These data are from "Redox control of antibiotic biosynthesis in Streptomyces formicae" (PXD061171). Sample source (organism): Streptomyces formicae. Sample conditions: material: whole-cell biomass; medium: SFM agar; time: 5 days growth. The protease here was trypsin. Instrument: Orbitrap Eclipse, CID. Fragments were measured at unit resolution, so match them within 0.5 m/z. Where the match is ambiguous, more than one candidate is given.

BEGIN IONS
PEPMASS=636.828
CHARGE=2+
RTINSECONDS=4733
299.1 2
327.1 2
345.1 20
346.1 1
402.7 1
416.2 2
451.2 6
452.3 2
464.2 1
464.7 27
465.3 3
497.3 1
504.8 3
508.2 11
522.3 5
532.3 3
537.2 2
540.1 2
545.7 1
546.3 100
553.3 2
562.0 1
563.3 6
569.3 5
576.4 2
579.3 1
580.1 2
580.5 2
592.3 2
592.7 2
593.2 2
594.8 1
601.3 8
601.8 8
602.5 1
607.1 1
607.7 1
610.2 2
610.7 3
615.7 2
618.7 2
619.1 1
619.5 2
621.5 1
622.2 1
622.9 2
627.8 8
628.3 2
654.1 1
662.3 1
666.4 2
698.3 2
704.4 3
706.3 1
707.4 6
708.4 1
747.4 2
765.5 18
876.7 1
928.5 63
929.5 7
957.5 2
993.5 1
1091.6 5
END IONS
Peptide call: (tmtpro)-YTPVYYY
Conf.: 98%
Other candidates: none in contention
Modifications: a TMTpro tag on the N-terminus | Monoisotopic mass: 1271.6399 Da | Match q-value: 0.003 | Protein: Uncharacterized protein (KY5_6403c, A0A291QI82) | Protein positions: 131-137 | Taxon: Streptomyces formicae | Peptide ends: one end was not made by the enzyme | Stretches of unproven order: Y1-T2, P3-V4
Explained peaks: 327.1 y_2-H2O; 345.1 y_2; 508.2 y_3; 569.3 b_2; 627.8 prec-H2O++; 704.4 y_5; 765.5 b_4; 928.5 b_5; 929.5 b_5 M+1; 1091.6 b_6